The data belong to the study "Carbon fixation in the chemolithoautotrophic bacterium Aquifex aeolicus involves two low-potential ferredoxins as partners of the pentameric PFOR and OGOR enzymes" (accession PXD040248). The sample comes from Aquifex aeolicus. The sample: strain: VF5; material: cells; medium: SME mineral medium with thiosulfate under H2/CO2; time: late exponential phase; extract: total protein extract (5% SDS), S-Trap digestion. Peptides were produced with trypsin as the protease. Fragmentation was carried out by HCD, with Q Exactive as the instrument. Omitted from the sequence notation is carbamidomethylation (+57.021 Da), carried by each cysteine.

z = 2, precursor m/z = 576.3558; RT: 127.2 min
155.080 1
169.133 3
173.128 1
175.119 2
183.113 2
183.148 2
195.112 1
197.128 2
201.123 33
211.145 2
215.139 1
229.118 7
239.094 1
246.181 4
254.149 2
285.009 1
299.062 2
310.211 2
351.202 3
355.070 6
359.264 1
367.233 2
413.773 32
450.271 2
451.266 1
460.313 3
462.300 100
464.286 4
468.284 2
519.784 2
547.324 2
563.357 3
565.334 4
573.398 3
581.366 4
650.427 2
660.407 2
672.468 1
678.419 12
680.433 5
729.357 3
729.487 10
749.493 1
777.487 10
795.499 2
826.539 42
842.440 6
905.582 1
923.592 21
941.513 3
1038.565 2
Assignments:
462.30 → y9 2+
826.54 → y8
201.12 → a2
413.77 → y8 2+
923.59 → y9
729.49 → y7
229.12 → b2
464.29 → int(PPGVI)
246.18 → y2
565.33 → int(PPGVIT)
581.37 → int(PGVITL)
351.20 → int(PPGV)
460.31 → y4
573.40 → y5
367.23 → int(PGVI)
197.13 → int(IT-H2O)
254.15 → int(PGV)
211.15 → int(LP)
183.15 → int(LP-CO)
468.28 → int(PGVIT)
215.14 → int(IT)
155.08 → int(PG)
359.26 → y3
672.47 → y6
195.11 → int(PP)
905.58 → y9-H2O
Candidate: DLPPGVITLVK [99%]
Modified residues: none
Calculated monoisotopic mass: 1150.6962 Da
Mass error: +0.8 ppm
Explained intensity: 79%
Bonds covered: 8 of 10
Protein's organism: Aquifex aeolicus
Precursor neutral mass: 1150.697 Da
Residues whose order the peaks leave open: D1-L2, V10-K11